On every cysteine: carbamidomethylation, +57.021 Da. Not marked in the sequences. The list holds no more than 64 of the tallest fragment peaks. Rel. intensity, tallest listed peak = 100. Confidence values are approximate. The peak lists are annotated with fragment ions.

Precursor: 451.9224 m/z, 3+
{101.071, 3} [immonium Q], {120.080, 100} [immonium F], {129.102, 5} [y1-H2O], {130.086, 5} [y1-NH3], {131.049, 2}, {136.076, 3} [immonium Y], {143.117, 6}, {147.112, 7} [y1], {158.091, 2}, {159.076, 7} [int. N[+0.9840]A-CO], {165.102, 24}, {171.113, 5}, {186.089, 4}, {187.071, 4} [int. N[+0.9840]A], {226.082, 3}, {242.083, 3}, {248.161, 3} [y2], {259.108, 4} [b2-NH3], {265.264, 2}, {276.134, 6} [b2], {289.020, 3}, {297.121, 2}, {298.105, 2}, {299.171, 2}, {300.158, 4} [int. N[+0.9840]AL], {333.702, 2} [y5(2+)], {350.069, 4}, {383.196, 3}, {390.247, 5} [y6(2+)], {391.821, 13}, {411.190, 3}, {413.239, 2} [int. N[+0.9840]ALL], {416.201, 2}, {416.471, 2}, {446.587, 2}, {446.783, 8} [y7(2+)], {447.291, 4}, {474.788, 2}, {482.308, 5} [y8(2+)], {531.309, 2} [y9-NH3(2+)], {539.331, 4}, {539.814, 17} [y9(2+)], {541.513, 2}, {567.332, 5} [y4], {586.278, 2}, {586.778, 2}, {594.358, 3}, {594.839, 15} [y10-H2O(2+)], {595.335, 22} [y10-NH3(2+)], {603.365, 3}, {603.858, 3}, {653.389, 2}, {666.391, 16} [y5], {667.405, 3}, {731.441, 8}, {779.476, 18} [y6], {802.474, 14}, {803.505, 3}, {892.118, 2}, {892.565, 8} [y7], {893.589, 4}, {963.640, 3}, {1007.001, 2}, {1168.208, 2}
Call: FQN[+0.9840]ALLVRYTK
Estimated probability: 98%
Modified residues: deamidation on N3; Elemental formula: C63H100N16O17; Calculated monoisotopic mass: 1352.7452 Da; Error: +0.1 ppm; Matched intensity: 64%; From protein: Albumin (ALB, P02768); Position in protein: 427-437

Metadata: The sample material stems from Homo sapiens. Peptides were generated by digestion with trypsin. Peptides were fragmented with HCD.